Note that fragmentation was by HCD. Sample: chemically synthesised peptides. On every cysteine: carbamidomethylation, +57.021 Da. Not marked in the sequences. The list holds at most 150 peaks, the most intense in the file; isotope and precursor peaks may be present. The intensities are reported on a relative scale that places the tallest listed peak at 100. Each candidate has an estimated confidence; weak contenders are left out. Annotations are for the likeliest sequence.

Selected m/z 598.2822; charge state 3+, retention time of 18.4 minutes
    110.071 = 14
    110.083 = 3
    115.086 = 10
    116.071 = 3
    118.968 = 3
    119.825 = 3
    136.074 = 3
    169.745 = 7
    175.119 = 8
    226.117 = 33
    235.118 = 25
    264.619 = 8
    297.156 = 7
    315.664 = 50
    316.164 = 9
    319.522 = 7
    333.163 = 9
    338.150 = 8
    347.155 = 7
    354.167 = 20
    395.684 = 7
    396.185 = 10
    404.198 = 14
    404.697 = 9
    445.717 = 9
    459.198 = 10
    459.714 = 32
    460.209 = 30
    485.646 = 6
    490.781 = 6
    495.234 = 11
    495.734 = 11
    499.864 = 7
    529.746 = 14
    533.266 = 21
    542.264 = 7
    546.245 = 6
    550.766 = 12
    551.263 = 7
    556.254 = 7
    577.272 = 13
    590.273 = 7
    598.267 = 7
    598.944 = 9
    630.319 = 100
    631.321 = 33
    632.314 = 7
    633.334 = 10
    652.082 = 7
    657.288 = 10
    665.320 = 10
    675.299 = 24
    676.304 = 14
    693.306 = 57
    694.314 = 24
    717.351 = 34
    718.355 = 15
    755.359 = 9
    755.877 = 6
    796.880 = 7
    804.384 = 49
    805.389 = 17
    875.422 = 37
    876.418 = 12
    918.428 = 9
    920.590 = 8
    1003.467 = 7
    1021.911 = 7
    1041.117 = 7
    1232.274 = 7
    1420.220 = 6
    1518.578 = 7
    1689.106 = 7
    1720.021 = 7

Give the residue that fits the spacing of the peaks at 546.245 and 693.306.
Taking the difference yields 147.061, in agreement with phenylalanine (F), residue mass 147.068.

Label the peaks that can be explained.
110.071 imm(H), 175.119 y1, 226.117 internal PQ, 235.118 b2, 264.619 b5-H2O(2+), 297.156 internal PQA, 315.664 y6(2+), 316.164 y6(2+) isotope, 338.150 b6-H2O(2+), 347.155 b6(2+), 354.167 b3-H2O, 395.684 b7(2+), 459.198 internal HSSF, 459.714 b8(2+), 495.234 b9(2+), 495.734 b9(2+) isotope, 529.746 b10-H2O(2+), 533.266 y5, 542.264 y11-NH3(2+), 546.245 b5, 550.766 y11(2+), 551.263 y11(2+) isotope, 556.254 internal PHSSF, 630.319 y6, 631.321 y6 isotope, 675.299 b6-H2O, 676.304 b6-H2O isotope, 693.306 b6, 694.314 b6 isotope, 717.351 y7, 718.355 y7 isotope, 804.384 y8, 805.389 y8 isotope, 875.422 y9, 876.418 y9 isotope, 918.428 b8, 1003.467 y10

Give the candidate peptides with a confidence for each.
HPHSSFPQASSPSSPSR
Confidence: 0.99

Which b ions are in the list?
b2, b5, b6, b7, b8 and b9.

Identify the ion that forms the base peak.
At m/z 630.319 the ion is y6, which denotes the last 6 residues (PSSPSR), charge 1+.